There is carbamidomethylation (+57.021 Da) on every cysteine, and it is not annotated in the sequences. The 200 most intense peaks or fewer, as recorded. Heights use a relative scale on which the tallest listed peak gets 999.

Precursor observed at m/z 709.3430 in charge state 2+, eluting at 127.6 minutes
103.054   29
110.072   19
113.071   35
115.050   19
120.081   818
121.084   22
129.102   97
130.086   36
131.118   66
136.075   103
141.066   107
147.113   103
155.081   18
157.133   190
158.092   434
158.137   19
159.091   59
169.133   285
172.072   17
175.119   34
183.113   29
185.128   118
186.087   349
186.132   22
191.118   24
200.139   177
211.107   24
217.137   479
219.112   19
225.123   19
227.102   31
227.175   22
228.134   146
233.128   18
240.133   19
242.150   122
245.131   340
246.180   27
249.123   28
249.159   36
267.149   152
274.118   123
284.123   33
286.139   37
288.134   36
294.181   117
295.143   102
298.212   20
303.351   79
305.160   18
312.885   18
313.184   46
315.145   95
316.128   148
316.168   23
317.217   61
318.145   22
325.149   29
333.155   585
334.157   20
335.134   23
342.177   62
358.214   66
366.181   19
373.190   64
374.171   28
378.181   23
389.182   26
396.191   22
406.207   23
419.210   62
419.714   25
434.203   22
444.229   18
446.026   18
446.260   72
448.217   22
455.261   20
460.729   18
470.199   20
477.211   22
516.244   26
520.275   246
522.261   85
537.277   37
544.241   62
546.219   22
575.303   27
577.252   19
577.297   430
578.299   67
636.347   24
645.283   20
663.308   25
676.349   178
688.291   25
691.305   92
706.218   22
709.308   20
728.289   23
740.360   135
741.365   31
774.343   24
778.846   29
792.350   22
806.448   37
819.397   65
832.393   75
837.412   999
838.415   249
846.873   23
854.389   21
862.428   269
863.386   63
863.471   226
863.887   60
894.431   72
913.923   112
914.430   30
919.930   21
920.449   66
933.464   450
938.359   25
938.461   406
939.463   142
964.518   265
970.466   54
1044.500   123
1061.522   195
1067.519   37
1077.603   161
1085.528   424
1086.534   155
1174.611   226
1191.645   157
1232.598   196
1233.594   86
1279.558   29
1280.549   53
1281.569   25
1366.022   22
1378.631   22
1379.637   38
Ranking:
  NAFFTPYGPEFK | very high, 99%
Chemical formula: C70H92N14O18 | Calculated mass: 1416.6714 Da | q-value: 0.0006 | Observed mass: 1416.671 Da
Identified fragments: {"147.113": "y1", "294.181": "y2", "520.275": "y4", "577.297": "y5", "740.360": "y6", "837.412": "y7", "419.210": "y7^2", "938.461": "y8", "1085.528": "y9", "1232.598": "y10", "186.087": "b2", "333.155": "b3", "129.102": "y1-H2O", "130.086": "y1-NH3", "819.397": "y7-H2O", "920.449": "y8-H2O", "460.729": "y8-H2O^2", "1067.519": "y9-H2O", "315.145": "b3-H2O", "316.128": "b3-NH3", "158.092": "a2", "305.160": "a3", "155.081": "int(GP)", "191.118": "int(AF-CO)", "219.112": "int(AF)", "227.102": "int(PE)", "249.123": "int(FT)", "267.149": "int(FF-CO)", "284.123": "int(GPE)", "295.143": "int(FF)", "318.145": "int(PYG)", "366.181": "int(AFF)", "374.171": "int(PEF)", "378.181": "int(FFT-H2O)", "396.191": "int(FFT)", "544.241": "int(PYGPE)", "691.305": "int(PYGPEF)", "120.081": "Imm-F", "136.075": "Imm-Y", "121.084": "Imm-F iso1", "334.157": "b3 iso1", "419.714": "y7^2 iso1", "578.299": "y5 iso1", "741.365": "y6 iso1", "838.415": "y7 iso1", "939.463": "y8 iso1", "1086.534": "y9 iso1", "1233.594": "y10 iso1"}

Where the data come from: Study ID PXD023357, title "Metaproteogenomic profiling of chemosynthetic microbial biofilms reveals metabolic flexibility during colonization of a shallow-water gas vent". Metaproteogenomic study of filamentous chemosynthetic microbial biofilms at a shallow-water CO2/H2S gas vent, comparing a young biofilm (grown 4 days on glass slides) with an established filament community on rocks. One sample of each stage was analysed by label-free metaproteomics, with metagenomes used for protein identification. Sample details: organism: microbial mat metagenome (Epsilon- and Gammaproteobacteria); material: filamentous microbial biofilm; setting: shallow-water marine gas vent, about 3 m depth; extract: total protein, Laemmli buffer and urea, in-gel trypsin digest; method: label-free nanoLC-MS/MS, C18, Q Exactive HF, data-dependent acquisition. The digestion used trypsin.